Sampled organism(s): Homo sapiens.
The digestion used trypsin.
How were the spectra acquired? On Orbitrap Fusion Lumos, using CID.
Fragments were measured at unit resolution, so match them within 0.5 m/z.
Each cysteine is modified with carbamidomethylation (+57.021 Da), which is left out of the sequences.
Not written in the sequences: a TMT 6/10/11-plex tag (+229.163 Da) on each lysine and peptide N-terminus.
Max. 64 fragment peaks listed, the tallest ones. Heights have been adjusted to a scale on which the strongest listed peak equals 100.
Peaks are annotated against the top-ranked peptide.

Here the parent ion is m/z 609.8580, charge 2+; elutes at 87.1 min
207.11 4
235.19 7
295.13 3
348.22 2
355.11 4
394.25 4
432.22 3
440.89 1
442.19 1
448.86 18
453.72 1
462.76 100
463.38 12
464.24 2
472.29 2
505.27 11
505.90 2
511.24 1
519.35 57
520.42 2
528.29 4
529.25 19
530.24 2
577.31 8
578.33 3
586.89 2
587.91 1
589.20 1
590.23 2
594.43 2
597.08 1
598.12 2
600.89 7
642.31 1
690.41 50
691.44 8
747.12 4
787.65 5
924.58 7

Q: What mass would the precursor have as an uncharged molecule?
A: 1217.701 Da, the result of (m/z minus 1.00728) times 2.

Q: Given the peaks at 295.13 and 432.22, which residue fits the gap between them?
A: Observed difference: 137.09. Matching residue: histidine (H). Residue mass: 137.06.

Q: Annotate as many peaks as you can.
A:
295.13 y2
432.22 y3
529.25 y4
464.24 b2
577.31 b3
690.41 b4
787.65 b5
924.58 b6
462.76 b6²⁺
519.35 b7²⁺
600.89 p-H2O²⁺
530.24 y4 iso1
578.33 b3 iso1
691.44 b4 iso1

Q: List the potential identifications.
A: YALLPHLY (99%)

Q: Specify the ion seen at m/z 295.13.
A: The peak at m/z 295.13 comes from y2, that is, the last 2 residues (LY), charge 1+.

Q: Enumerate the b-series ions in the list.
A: b2, b3, b4, b5, b6 and b7.

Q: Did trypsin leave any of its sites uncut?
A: No site was missed.

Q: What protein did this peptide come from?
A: Lysosomal alpha-glucosidase (GAA, P10253), residues 703 to 710.